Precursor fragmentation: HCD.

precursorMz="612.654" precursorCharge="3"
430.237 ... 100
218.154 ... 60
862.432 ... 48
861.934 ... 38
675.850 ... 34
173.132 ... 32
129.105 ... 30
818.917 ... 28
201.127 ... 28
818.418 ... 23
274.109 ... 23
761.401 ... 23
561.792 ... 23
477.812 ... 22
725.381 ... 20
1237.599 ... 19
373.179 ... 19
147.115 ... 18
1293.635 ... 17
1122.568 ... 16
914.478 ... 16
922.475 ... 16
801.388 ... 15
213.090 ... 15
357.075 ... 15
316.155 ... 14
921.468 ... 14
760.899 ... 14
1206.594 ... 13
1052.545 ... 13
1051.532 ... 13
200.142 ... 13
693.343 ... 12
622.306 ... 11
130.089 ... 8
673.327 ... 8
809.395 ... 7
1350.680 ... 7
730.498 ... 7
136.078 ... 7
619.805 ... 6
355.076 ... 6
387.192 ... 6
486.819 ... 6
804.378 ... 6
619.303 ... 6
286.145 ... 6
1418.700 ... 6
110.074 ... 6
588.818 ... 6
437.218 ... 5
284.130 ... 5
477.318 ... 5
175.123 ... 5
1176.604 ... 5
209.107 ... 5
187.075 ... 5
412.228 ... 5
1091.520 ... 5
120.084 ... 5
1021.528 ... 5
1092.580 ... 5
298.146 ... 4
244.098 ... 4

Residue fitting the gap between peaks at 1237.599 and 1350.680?
Measured gap 113.081 versus residue mass 113.084: a match to leucine or isoleucine (L/I).

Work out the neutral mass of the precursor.
Evaluating 3 × (m/z − 1.00728) gives 1834.940 Da.

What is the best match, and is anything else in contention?
ISDAVLDAHLKQDPN[+0.9840]AK (90%) or ISDAVLDAHLKQ[+0.9840]DPNAK (10%)
Positional isomers that this scan does not fully resolve.

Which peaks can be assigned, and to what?
imm(H) (110.074), y_1 (147.115), a_2 (173.132), b_2 (201.127), y_2 (218.154), b_3 (316.155), b_4 (387.192), y_4 (430.237), y_10++ (561.792), y_11++ (619.303), y_11++ M+1 (619.805), y_6 (673.327), y_12++ (675.850), y_13++ (725.381), y_14++ (760.899), y_14++ M+1 (761.401), b_15-NH3++ (801.388), y_15++ (818.418), y_15++ M+1 (818.917), y_16++ (861.934), y_16++ M+1 (862.432), y_8 (914.478), b_9 (922.475), y_9 (1051.532), y_9 M+1 (1052.545), y_11 (1237.599), y_12 (1350.680)

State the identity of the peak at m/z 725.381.
The peak at m/z 725.381 is the ion y_13++, which here means the last 13 residues (VLDAHLKQDPNAK), charge 2+.

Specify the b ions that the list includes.
b2, b3, b4 and b9.

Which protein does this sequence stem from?
S-adenosylmethionine synthase isoform type-1 (MAT1A, Q00266), residues 37 to 53.

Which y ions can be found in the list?
y1, y2, y4, y6, y8, y9, y10, y11, y12, y13, y14, y15 and y16.